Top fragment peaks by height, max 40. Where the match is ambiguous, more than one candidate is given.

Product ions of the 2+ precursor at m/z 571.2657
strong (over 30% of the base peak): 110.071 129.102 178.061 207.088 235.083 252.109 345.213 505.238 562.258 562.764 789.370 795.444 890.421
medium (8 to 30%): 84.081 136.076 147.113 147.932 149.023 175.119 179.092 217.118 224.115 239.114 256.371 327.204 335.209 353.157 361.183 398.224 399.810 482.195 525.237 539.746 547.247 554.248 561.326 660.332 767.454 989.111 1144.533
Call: GH[+57.0215]TELGEGER
Confidence: 0.60
Other possibilities: [+57.0215]-GHTELGEGER - 0.10
Matched peaks under the best match: imm(H) = 110.071; y1 = 175.119; a2 = 224.115; b2 = 252.109; b3 = 353.157; y3 = 361.183; b4 = 482.195; y5 = 547.247; precursor-H2O++ = 562.258; precursor-H2O++ iso1 = 562.764; y6 = 660.332; y7 = 789.370; y8 = 890.421

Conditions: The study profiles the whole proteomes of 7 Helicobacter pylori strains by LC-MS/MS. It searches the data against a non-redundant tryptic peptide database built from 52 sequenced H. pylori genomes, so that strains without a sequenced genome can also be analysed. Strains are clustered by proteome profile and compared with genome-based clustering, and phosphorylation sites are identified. Conditions of this sample: organism: Helicobacter pylori. Proteolysis was carried out with trypsin.